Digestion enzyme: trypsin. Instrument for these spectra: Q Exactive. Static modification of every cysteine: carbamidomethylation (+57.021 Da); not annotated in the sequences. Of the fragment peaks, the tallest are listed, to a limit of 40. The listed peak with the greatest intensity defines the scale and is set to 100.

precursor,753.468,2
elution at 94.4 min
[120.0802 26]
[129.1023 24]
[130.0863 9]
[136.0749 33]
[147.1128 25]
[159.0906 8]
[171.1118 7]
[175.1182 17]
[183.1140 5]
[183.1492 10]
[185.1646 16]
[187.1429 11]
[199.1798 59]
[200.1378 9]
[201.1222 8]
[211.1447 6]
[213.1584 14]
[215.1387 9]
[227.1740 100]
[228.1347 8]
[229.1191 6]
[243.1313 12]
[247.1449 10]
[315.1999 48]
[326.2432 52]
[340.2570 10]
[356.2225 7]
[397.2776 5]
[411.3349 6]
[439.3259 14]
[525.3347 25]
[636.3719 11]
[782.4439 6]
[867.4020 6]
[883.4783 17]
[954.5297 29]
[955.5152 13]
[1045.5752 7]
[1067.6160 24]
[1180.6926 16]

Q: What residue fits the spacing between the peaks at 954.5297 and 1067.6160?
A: The gap comes to 113.0863. The residue that fits is leucine or isoleucine (L/I), residue mass 113.0841.

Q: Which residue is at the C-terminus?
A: It is lysine (K).

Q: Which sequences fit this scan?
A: LLVILATEQPLPAK - firm, 99%

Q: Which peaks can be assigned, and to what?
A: 129.1023: y1-H2O+, 130.0863: y1-NH3+, 147.1128: y1+, 183.1492: internal PL-CO, 185.1646: internal LV-CO, 199.1798: a2+, 200.1378: y2-H2O+, 201.1222: y2-NH3+, 211.1447: internal PL, 213.1584: internal LV, 227.1740: b2+, 315.1999: y3+, 326.2432: b3+, 397.2776: internal VILA, 411.3349: a4+, 439.3259: b4+, 525.3347: y5+, 636.3719: y6-NH3+, 782.4439: y7+, 883.4783: y8+, 954.5297: y9+, 1067.6160: y10+, 1180.6926: y11+

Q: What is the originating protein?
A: Nucleotide exchange factor SIL1 (Sil1, Q6P6S4), residues 277 to 290.